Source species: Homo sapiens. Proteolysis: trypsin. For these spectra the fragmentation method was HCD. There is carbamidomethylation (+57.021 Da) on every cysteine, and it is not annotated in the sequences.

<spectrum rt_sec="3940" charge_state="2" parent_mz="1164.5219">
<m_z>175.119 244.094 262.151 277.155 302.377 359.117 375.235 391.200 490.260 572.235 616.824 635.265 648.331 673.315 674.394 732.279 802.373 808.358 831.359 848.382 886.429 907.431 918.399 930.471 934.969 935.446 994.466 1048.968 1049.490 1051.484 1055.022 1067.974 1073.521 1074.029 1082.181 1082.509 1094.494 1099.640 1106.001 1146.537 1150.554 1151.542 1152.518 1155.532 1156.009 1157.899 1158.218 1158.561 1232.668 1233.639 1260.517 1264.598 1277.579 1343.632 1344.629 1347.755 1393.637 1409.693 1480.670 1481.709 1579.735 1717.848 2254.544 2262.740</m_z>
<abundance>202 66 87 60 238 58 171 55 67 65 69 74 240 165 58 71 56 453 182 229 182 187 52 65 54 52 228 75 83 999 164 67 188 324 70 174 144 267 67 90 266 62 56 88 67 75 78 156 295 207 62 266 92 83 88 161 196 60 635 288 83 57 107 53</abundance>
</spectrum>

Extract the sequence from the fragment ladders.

The precursor m/z of 1164.5219 at charge 2+ translates to a neutral mass of 2327.029 Da.

y-ion series, C-terminus onward, starting at 19.018 (water plus a proton):
y1 175.119: +156.101 = R
y2 262.151: +87.032 = S
y3 375.235: +113.084 = L/I
y4 490.260: +115.025 = D
y6 648.331: +158.071 = possibly A + S, or G + T (order not shown)
y7 808.358: +160.027 = C(+57.02)
y8 907.431: +99.073 = V
y9 994.466: +87.035 = S
y10 1051.484: +57.018 = G
y11 1150.554: +99.070 = V
y12 1264.598: +114.044 = N
y13 1393.637: +129.039 = E
y14 1480.670: +87.033 = S
y15 1579.735: +99.065 = V
Taking the last y ion from MH+ leaves 748.30 = a gap that this step does not resolve

b series, N-terminal residue first, counted from a proton (1.007):
b2 277.155: +276.148 = possibly L/I + Y (order not shown)
b3 391.200: +114.045 = N
b5 635.265: +244.065 = possibly D + E (order not shown)
b7 848.382: +213.117 = possibly G + R, or N + V (order not shown)
b? 1277.579: +429.197 = a gap that this step does not resolve

Across the two ladders, b 635.265 to the complement of y 1579.735: 114.04 = N

Putting the steps together: [276.148 Da]N[244.065 Da]NVSENVGSVC[158.071 Da]DLSR. This is not a full sequence. Mass does not tell L from I, so L stands for either.

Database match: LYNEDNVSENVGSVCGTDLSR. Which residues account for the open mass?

276.148 = LY (calculated 276.147)
244.065 = ED (calculated 244.070)
158.071 = GT (calculated 158.069)
Calculated mass 2327.034 Da; observed 2327.029 Da.

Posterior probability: 99%
Fragment assignments: 175.119 is y1; 262.151 is y2; 375.235 is y3; 490.260 is y4; 648.331 is y6; 808.358 is y7; 907.431 is y8; 994.466 is y9; 1051.484 is y10; 1150.554 is y11; 1264.598 is y12; 1393.637 is y13; 1480.670 is y14; 1579.735 is y15; 277.155 is b2; 391.200 is b3; 635.265 is b5; 848.382 is b7; 1277.579 is b11; 732.279 is b6-NH3; 831.359 is b7-NH3; 1155.532 is prec-H2O^2; 1156.009 is prec-NH3^2; 244.094 is internal NE; 359.117 is internal NED